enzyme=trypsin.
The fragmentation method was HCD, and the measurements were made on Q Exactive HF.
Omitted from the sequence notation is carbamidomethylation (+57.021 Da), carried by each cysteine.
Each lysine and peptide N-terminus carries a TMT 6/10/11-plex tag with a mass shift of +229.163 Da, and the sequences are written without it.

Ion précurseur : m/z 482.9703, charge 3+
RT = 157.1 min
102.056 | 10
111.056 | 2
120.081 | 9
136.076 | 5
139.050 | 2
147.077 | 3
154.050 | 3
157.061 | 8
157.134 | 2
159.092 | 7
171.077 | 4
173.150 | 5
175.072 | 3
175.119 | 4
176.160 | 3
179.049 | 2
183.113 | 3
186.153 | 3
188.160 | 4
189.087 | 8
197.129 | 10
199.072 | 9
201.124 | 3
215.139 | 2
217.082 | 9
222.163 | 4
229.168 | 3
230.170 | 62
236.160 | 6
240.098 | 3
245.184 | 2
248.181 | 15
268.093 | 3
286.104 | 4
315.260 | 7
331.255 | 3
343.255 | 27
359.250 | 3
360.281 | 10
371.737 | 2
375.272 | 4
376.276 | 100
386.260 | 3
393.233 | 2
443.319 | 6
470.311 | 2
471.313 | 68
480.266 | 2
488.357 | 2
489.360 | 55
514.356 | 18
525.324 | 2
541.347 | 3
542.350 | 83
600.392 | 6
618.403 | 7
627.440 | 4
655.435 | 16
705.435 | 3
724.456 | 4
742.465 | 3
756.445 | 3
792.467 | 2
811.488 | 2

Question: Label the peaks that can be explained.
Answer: y1 +K = 376.276, y2 +L = 489.360, y2^2 = 245.184, y3 +E = 618.403, y4 +S = 705.435, y5 +S = 792.467, b1 +L = 343.255, b2 +Q = 471.313, b3 +A = 542.350, b4 +L = 655.435, b5 +S = 742.465, y1-NH3 = 359.250, y3-H2O = 600.392, b3-NH3 = 525.324, b5-H2O = 724.456, b6-H2O = 811.488, a1 = 315.260, a2 = 443.319, a3 = 514.356, a4 = 627.440, int(SS-CO) = 147.077, int(SS-H2O) = 157.061, int(SS) = 175.072, int(LS-H2O) = 183.113, int(SE-CO) = 189.087, int(SE-H2O) = 199.072, int(LS) = 201.124, int(SE) = 217.082, imm E = 102.056, tag ion = 230.170

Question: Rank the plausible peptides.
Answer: LQALSSELK
Probability: 99%

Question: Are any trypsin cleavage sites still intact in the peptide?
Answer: No, none.

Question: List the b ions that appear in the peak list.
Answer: b1, b2, b3, b4 and b5.

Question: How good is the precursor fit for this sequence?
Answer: Error in ppm: +2.2 (calculated m/z 482.9693).